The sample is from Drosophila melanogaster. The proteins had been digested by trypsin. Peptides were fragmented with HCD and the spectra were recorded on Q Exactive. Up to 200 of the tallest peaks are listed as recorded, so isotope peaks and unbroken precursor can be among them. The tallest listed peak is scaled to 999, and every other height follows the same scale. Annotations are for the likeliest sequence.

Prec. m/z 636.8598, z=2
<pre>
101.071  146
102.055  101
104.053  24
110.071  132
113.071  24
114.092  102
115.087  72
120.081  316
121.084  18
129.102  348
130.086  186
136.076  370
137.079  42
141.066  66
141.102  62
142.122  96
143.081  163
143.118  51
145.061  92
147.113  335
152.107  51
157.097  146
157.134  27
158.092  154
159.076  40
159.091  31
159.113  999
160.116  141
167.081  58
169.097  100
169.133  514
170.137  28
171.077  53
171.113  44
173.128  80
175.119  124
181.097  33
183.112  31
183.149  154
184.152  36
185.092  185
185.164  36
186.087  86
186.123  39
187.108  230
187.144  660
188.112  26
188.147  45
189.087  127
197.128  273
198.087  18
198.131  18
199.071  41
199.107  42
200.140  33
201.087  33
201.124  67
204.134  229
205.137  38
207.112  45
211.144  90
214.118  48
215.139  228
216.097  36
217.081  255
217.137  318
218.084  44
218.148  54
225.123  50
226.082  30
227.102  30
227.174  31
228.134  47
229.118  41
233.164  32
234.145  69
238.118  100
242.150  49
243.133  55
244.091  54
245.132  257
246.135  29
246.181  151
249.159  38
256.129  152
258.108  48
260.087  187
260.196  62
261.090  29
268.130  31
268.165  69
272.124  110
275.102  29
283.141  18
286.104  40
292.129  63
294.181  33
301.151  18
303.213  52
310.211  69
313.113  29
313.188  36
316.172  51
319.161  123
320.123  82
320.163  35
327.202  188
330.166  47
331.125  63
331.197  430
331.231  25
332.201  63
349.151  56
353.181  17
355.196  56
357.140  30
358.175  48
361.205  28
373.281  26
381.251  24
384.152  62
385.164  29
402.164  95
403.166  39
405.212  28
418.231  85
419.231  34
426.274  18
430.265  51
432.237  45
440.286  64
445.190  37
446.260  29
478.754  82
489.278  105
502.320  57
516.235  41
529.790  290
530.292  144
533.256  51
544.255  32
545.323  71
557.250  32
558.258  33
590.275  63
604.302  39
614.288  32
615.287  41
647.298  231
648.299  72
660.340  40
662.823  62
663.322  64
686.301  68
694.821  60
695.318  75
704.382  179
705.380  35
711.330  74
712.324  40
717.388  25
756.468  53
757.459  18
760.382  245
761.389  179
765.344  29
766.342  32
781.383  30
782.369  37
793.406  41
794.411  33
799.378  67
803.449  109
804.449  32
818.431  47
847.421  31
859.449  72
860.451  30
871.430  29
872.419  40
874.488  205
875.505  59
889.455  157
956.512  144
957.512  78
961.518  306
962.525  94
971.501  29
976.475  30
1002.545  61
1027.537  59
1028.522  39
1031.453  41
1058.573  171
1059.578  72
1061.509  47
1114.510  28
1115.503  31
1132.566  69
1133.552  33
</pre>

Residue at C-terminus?
K, lysine.

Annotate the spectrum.
147.113 = y1 +K; 260.196 = y2 +I; 373.281 = y3 +L; 502.320 = y4 +E; 704.382 = y6 +SD; 803.449 = y7 +V; 874.488 = y8 +A; 961.518 = y9 +S; 1058.573 = y10 +P; 529.790 = y10^2; 215.139 = b2 +LT; 129.102 = y1-H2O; 130.086 = y1-NH3; 197.128 = b2-H2O; 294.181 = b3-H2O; 187.144 = a2; 238.118 = int PSA-H2O; 256.129 = int PSA; 355.196 = int PSAV; 445.190 = int SDEL; 102.055 = imm E; 188.147 = a2 isotope; 198.131 = b2-H2O isotope; 530.292 = y10^2 isotope; 705.380 = y6 isotope; 804.449 = y7 isotope; 962.525 = y9 isotope; 1059.578 = y10 isotope

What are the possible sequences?
LTPSAVSDELIK
How sure: 90%
Other contenders: nothing close